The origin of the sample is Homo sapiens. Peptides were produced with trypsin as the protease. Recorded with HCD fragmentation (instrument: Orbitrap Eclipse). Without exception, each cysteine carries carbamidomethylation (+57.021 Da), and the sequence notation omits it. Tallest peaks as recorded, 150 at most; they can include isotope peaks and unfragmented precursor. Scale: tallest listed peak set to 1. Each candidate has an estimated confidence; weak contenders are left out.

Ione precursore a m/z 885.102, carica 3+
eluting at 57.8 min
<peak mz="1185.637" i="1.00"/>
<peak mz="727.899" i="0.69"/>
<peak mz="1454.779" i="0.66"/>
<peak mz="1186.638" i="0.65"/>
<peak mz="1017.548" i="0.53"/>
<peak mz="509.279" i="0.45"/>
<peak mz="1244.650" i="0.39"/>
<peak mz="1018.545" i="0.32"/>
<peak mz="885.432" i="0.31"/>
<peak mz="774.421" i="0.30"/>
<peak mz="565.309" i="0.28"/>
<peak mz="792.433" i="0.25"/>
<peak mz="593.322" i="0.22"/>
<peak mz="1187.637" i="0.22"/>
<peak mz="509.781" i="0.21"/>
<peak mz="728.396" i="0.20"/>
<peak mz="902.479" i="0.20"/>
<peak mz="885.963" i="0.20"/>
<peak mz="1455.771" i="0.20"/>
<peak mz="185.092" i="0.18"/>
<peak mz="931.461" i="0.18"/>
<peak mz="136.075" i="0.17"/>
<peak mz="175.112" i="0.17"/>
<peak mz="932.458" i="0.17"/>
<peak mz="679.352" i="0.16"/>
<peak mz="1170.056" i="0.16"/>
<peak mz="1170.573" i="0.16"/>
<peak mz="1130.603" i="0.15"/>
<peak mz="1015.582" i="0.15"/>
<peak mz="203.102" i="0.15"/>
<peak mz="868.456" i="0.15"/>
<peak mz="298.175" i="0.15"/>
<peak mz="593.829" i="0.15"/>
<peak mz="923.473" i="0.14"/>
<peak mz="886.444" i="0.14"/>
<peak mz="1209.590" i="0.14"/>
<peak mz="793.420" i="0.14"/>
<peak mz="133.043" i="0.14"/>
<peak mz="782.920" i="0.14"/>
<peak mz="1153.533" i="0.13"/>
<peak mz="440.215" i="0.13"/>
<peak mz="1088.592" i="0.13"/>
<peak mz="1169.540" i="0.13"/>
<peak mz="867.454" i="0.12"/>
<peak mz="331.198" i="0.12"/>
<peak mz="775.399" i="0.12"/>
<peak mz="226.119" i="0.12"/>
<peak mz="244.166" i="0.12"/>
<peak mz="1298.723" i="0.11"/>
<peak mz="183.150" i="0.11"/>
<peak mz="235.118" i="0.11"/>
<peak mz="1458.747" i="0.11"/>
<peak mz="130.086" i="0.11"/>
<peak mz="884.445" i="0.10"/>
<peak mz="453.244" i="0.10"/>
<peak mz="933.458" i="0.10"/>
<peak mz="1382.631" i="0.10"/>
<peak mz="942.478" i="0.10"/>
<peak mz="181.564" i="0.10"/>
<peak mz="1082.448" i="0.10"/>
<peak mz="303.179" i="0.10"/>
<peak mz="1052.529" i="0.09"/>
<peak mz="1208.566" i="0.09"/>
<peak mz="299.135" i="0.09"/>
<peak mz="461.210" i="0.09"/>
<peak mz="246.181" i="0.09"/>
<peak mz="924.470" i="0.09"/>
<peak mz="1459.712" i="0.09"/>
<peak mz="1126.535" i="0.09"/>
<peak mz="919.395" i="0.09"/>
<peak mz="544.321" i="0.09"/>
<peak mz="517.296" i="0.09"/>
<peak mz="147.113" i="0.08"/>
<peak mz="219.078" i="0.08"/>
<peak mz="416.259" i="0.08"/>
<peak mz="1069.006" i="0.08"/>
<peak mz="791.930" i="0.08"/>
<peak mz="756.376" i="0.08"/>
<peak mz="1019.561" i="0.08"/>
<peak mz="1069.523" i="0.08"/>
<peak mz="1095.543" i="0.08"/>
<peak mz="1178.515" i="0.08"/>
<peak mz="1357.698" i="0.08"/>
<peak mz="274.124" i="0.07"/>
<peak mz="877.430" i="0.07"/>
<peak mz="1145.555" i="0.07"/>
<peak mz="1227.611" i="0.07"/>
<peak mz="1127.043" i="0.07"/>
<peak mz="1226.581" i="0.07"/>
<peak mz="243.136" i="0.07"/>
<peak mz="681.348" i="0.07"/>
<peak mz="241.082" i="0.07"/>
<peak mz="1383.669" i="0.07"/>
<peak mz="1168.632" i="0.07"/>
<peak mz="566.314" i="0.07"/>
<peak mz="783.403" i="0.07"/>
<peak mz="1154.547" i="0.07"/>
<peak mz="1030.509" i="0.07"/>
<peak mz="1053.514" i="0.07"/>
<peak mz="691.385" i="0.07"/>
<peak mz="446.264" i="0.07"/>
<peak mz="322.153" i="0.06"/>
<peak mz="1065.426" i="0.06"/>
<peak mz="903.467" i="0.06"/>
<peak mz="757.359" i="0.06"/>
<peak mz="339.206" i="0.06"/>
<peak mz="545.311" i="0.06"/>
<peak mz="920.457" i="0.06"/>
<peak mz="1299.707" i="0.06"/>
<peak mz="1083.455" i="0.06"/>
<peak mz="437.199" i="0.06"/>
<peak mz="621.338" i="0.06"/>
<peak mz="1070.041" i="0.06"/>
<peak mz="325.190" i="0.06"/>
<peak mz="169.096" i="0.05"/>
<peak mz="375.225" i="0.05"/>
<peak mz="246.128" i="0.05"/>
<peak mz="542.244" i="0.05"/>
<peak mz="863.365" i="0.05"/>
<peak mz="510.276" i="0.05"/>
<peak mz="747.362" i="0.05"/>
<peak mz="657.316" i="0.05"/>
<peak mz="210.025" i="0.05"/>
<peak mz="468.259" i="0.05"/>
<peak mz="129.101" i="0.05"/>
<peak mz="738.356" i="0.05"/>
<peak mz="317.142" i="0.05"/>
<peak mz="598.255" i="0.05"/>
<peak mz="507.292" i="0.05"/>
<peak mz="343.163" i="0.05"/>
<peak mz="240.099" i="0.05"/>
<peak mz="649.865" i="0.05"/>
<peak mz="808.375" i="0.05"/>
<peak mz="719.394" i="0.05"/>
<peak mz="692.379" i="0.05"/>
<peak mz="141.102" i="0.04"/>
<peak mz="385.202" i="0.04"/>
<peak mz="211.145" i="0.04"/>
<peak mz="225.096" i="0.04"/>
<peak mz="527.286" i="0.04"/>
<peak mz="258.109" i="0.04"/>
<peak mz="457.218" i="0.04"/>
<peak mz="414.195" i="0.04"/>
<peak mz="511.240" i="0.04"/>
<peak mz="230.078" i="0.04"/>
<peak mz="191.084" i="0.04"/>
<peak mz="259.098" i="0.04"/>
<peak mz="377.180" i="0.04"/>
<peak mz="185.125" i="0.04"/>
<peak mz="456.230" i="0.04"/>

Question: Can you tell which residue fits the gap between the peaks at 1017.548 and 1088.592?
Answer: The gap comes to 71.044. The residue that fits is alanine (A), residue mass 71.037.

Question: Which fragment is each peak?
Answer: 147.113 is y1, 244.166 is y2, 331.198 is y3, 468.259 is y4, 565.309 is y5, 679.352 is y6, 792.433 is y7, 1017.548 is y9, 509.279 is y9²⁺, 1088.592 is y10, 1185.637 is y11, 593.322 is y11²⁺, 1298.723 is y12, 649.865 is y12²⁺, 1458.747 is y13, 203.102 is b2, 919.395 is b9, 1082.448 is b10, 129.101 is y1-H2O, 130.086 is y1-NH3, 226.119 is y4-NH3²⁺, 774.421 is y7-H2O, 902.479 is y8-H2O, 903.467 is y8-NH3, 923.473 is y16-NH3²⁺, 185.092 is b2-H2O, 298.175 is b3-H2O, 1065.426 is b10-NH3, 1178.515 is b11-NH3, 1153.533 is b21-NH3²⁺, 141.102 is internal PA-CO, 169.096 is internal PA, 183.150 is internal LP-CO, 211.145 is internal LP, 225.096 is internal HS, 235.118 is internal PH, 246.128 is internal LC-CO, 274.124 is internal LC, 322.153 is internal PHS, 325.190 is internal INP, 339.206 is internal PQI, 453.244 is internal PQIN, 507.292 is internal PAPQI, 621.338 is internal PAPQIN, 133.043 is imm. C(cam), 136.075 is imm. Y, 509.781 is y9²⁺+i, 566.314 is y5+i, 593.829 is y11²⁺+i, 1018.545 is y9+i, 1083.455 is b10+i, 1186.638 is y11+i, 1187.637 is y11+2i

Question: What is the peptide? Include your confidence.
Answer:
1) TTLSNGGCQYLCLPAPQINPHSPK - 99%

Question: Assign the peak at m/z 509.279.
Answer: Ion: y9²⁺. m/z: 509.279. Corresponds to the last 9 residues (PQINPHSPK), charge 2+.

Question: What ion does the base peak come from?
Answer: The peak at m/z 1185.637 is assigned to y11, which represents the last 11 residues (PAPQINPHSPK), charge 1+.

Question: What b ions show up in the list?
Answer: b2, b9 and b10.

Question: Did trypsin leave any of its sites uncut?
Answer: It has none.